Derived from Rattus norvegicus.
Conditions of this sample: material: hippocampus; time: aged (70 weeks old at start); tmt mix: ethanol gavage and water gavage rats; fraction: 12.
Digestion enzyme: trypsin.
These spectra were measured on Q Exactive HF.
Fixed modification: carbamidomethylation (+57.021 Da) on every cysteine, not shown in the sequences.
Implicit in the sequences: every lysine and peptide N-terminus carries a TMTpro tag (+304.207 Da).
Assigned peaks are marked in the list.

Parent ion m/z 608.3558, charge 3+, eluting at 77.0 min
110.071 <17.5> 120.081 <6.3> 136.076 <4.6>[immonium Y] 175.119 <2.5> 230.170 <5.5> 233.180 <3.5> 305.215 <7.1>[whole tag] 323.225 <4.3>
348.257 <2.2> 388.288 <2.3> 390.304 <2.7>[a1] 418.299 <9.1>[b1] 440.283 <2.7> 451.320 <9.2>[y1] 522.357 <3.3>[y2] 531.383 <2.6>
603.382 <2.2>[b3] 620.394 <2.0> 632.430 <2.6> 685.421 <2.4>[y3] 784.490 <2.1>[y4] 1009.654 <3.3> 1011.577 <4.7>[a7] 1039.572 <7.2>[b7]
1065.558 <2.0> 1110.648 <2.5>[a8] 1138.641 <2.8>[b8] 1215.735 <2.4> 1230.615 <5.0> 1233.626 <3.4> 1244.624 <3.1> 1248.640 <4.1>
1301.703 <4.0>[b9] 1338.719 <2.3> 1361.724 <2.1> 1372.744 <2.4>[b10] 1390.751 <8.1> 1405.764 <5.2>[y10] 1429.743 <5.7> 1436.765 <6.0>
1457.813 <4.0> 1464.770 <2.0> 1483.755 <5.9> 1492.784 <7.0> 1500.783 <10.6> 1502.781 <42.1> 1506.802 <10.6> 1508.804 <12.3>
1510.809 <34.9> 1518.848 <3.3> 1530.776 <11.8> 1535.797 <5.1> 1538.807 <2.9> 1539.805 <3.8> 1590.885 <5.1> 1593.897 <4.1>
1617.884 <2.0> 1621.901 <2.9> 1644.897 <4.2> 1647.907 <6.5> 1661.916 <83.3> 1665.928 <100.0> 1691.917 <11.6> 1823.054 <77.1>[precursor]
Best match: LGQALTEVYAK + a sodium ion in place of a proton (+21.982 Da) (site open)
Assignment confidence: 40%
Observed mass: 1822.046 Da